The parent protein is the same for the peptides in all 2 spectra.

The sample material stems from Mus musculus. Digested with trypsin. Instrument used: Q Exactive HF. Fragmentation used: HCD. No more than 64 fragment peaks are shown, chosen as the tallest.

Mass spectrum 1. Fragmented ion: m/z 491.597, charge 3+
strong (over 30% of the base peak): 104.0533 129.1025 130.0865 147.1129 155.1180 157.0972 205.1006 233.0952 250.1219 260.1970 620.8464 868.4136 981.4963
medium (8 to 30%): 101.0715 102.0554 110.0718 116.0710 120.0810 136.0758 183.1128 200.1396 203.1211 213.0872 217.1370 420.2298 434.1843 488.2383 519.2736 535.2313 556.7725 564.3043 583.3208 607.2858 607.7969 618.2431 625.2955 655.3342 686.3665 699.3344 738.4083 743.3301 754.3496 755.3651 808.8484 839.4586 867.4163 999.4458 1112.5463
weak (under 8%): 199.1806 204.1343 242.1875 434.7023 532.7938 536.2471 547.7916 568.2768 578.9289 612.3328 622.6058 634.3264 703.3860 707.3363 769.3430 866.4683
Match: TMLVRTHMQDLK
Certainty: 99%
Peak assignments: 101.0715 imm(Q), 104.0533 imm(M), 110.0718 imm(H), 129.1025 y1-H2O, 130.0865 y1-NH3, 147.1129 y1, 205.1006 a2, 233.0952 b2, 242.1875 y2-H2O, 260.1970 y2, 420.2298 b7²⁺, 564.3043 y9²⁺, 612.3328 y10-NH3²⁺, 620.8464 y10²⁺, 634.3264 y5, 686.3665 y11²⁺, 754.3496 y6-NH3, 839.4586 b7

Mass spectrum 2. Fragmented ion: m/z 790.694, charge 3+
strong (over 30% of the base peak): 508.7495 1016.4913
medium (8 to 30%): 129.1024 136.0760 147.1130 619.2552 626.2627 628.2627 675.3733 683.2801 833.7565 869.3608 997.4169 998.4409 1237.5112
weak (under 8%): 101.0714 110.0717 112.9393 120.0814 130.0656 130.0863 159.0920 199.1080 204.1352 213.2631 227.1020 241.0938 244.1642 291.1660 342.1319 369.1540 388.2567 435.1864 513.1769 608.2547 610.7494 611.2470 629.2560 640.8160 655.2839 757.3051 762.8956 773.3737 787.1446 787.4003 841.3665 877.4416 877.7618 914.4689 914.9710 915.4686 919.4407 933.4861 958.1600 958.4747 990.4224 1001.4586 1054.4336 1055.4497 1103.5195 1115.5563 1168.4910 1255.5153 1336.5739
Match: [+42.0106]-MDHSLGWQGNSVPEDGTEAGIK
Certainty: 99%
Peak assignments: 101.0714 imm(Q), 110.0717 imm(H), 129.1024 y1-H2O, 130.0863 y1-NH3, 147.1130 y1, 159.0920 imm(W), 199.1080 int PE-CO, 227.1020 int PE, 342.1319 int PED, 388.2567 y4, 435.1864 b7²⁺, 508.7495 y10²⁺, 513.1769 b4, 608.2547 b5-H2O, 619.2552 b11-H2O²⁺, 626.2627 b5, 628.2627 b11²⁺, 655.2839 a6, 675.3733 y7, 683.2801 b6, 773.3737 y8-NH3, 841.3665 a7, 869.3608 b7, 919.4407 y9, 997.4169 b8, 1016.4913 y10, 1054.4336 b9, 1115.5563 y11, 1168.4910 b10, 1237.5112 b11-H2O, 1255.5153 b11, 1336.5739 b12-H2O

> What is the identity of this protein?
Septin-4 (Septin4, P28661).

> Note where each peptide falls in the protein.
MDHSLGWQGNSVPEDGTEAGIK (1-22), TMLVRTHMQDLK (385-396).

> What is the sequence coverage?
covered=34; length=478 residues; coverage=7%